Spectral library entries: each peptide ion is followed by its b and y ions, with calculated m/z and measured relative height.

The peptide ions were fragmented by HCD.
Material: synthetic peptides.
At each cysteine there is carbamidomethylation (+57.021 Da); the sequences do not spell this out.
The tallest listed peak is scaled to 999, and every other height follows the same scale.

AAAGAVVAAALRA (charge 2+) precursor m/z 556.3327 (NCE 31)
143.08/210 [b2]; 214.12/100 [b3];
246.16/50 [y2]; 271.14/280 [b4];
342.18/380 [b5]; 359.24/50 [y3];
430.28/130 [y4]; 441.25/270 [b6];
501.31/280 [y5]; 540.31/70 [b7];
572.35/669 [y6]; 611.35/40 [b8];
671.42/999 [y7]; 682.39/10 [b9];
753.43/20 [b10]; 770.49/559 [y8];
841.53/120 [y9]; 898.55/290 [y10];
969.58/120 [y11]

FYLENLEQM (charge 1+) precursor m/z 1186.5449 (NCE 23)
278.12/120 [y2]; 311.14/50 [b2];
407.16/60 [y3]; 424.22/70 [b3];
520.24/90 [y4]; 553.27/120 [b4];
634.29/270 [y5]; 667.31/340 [b5];
780.39/999 [b6]; 876.41/250 [y7];
909.44/899 [b7]; 1037.49/779 [b8];
1039.48/30 [y8]

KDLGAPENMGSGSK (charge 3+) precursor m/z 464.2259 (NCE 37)
147.11/260 [y1]; 234.14/200 [y2];
244.13/300 [b2]; 291.17/240 [y3];
378.20/240 [y4]; 414.23/120 [b4];
435.22/759 [y5]; 453.70/20 [y9(2+)];
485.27/999 [b5]; 566.26/270 [y6];
582.32/40 [b6]; 680.30/260 [y7];
711.37/130 [b7]; 809.35/70 [y8];
825.41/70 [b8]; 906.40/10 [y9]

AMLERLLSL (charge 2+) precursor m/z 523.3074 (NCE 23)
132.10/310 [y1]; 203.08/410 [b2];
219.13/819 [y2]; 422.27/200 [y7(2+)];
487.79/130 [y8(2+)]; 601.40/100 [y5];
714.40/110 [b6]; 730.45/330 [y6];
827.48/759 [b7]; 843.53/999 [y7];
914.51/270 [b8]

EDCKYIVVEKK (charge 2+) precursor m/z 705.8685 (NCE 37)
147.11/839 [y1]; 245.08/180 [b2];
275.21/999 [y2]; 404.25/490 [y3];
405.11/280 [b3]; 503.32/380 [y4];
533.20/130 [b4]; 602.39/350 [y5];
696.27/370 [b5]; 715.47/430 [y6];
809.35/250 [b6]; 878.53/639 [y7];
908.42/140 [b7]; 1006.63/110 [y8]

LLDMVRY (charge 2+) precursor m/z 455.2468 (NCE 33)
182.08/20 [y1]; 227.18/80 [b2];
338.18/30 [y2]; 342.20/40 [b3];
437.25/60 [y3]; 568.29/260 [y4];
683.32/999 [y5]; 796.40/300 [y6]

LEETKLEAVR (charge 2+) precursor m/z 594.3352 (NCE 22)
175.12/240 [y1]; 243.13/649 [b2];
274.19/50 [y2]; 345.22/250 [y3];
372.18/290 [b3]; 408.75/180 [y7(2+)];
473.27/999 [y8(2+)]; 474.27/280 [y4];
537.79/619 [y9(2+)]; 587.35/799 [y5];
601.32/190 [b5]; 714.40/130 [b6];
715.45/280 [y6]; 816.49/420 [y7];
843.45/120 [b7]; 945.54/370 [y8];
1013.55/130 [b9]

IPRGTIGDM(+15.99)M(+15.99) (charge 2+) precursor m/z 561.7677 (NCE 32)
166.05/829 [y1]; 211.14/20 [b2];
313.09/460 [y2]; 367.25/90 [b3];
405.73/220 [b8(2+)]; 428.12/80 [y3];
479.24/100 [b9(2+)]; 485.14/140 [y4];
505.23/290 [y9(2+)]; 525.31/230 [b5];
598.22/50 [y5]; 638.40/410 [b6];
695.42/250 [b7]; 756.29/10 [y7];
810.45/999 [b8]; 912.39/40 [y8];
957.48/260 [b9]; 1009.44/150 [y9]

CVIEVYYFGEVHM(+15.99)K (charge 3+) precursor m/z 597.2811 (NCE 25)
147.11/30 [y1]; 260.11/320 [b2];
294.15/60 [y2]; 358.67/20 [y6(2+)];
373.19/70 [b3]; 431.21/70 [y3];
432.21/190 [y7(2+)]; 502.23/80 [b4];
513.74/110 [y8(2+)]; 530.28/90 [y4];
595.27/150 [y9(2+)]; 601.30/140 [b5];
644.81/210 [y10(2+)]; 709.33/300 [y11(2+)];
716.34/350 [y6]; 764.36/180 [b6];
765.87/999 [y12(2+)]; 815.40/70 [y13(2+)];
863.41/300 [y7]; 927.43/80 [b7];
1026.47/190 [y8]; 1189.53/80 [y9];
1288.60/20 [y10]

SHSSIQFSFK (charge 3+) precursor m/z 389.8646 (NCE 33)
147.11/969 [y1]; 225.10/999 [b2];
294.18/490 [y2]; 312.13/310 [b3];
381.21/480 [y3]; 399.16/509 [b4];
512.25/200 [b5]; 528.28/529 [y4];
640.30/200 [b6]; 656.34/70 [y5]

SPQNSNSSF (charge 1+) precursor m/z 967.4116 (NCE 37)
166.09/271 [y1]; 185.09/942 [b2];
253.12/185 [y2]; 313.15/842 [b3];
427.19/999 [b4]; 514.23/414 [b5];
541.23/128 [y5]; 628.27/143 [b6];
880.38/128 [y8]

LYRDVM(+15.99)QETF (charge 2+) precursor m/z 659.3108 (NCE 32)
166.09/739 [y1]; 267.13/809 [y2];
277.15/50 [b2]; 324.18/20 [b5(2+)];
396.18/20 [y3]; 397.70/230 [b6(2+)];
433.26/150 [b3]; 461.73/210 [b7(2+)];
524.24/30 [y4]; 526.25/150 [b8(2+)];
548.28/320 [b4]; 576.77/110 [b9(2+)];
647.35/490 [b5]; 794.39/999 [b6];
922.45/410 [b7]; 1041.47/60 [y8];
1051.49/549 [b8]; 1152.54/110 [b9];
1204.53/30 [y9]

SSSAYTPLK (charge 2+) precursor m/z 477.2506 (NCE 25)
147.11/60 [y1]; 175.07/460 [b2];
260.20/10 [y2]; 262.10/40 [b3];
311.18/30 [y5(2+)]; 333.14/30 [b4];
357.25/250 [y3]; 390.22/110 [y7(2+)];
433.73/40 [y8(2+)]; 458.30/210 [y4];
621.36/509 [y5]; 692.40/360 [y6];
779.43/999 [y7]; 866.46/60 [y8]

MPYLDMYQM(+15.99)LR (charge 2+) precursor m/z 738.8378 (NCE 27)
175.12/164 [y1]; 229.10/152 [b2];
288.20/51 [y2]; 392.16/658 [b3];
435.24/89 [y3]; 505.25/177 [b4];
563.30/202 [y4]; 620.27/215 [b5];
624.79/51 [y9(2+)]; 673.32/999 [y10(2+)];
726.36/405 [y5]; 857.40/341 [y6];
972.43/885 [y7]; 1085.51/632 [y8];
1248.58/480 [y9]